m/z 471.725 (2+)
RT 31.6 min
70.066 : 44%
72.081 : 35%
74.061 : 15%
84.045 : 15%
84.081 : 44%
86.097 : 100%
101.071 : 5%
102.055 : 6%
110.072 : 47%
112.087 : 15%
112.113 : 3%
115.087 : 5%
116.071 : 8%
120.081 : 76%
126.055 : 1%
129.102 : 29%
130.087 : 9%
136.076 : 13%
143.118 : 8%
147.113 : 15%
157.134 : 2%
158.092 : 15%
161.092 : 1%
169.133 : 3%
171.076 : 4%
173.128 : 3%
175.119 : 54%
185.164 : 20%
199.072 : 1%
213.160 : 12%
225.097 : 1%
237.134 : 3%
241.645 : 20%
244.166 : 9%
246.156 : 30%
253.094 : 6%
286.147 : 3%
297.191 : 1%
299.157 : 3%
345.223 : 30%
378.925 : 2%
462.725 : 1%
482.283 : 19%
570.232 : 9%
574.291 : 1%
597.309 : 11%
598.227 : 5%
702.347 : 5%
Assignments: 175.119: y1 | 246.156: y2 | 345.223: y3 | 482.283: y4 | 241.645: y4++ | 597.309: y5 | 299.157: y5++ | 199.072: b2 | 598.227: b5 | 158.092: y1-NH3 | 84.045: a1 | 171.076: a2 | 570.232: a5 | 462.725: prec-H2O++ | 225.097: internal DH-CO | 237.134: internal HV | 253.094: internal DH | 72.081: imm. V | 101.071: imm. Q | 110.072: imm. H | 112.087: imm. R-NH3 | 120.081: imm. F
Match: (-17.03)-QSFDHVAR (confidence 99%)
Explained intensity: 53%
Bonds covered: 6 of 7
Protein: Ras-related protein RABA4c (RABA4C, Q9FE79)
Residues: 101-108
Protein's organism: Arabidopsis thaliana
Stretches of unproven order: Q1-S2

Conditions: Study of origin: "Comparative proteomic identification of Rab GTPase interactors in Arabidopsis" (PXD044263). Organism(s): Arabidopsis thaliana. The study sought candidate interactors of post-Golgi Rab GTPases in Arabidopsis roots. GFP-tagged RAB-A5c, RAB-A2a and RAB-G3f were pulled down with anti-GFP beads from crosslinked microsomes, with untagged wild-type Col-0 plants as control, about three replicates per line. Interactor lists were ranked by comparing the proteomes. Sample conditions: strain: Col-0; material: roots; treatment: naphthyl acetic acid; dose: 5 µM; time: 3 days after treatment (17 days growth); medium: 0.3x Murashige and Skoog, 1% sucrose, liquid; extract: anti-GFP co-immunoprecipitation of crosslinked microsomes. Proteolysis was carried out with trypsin. The experiment used Q Exactive as its mass spectrometer.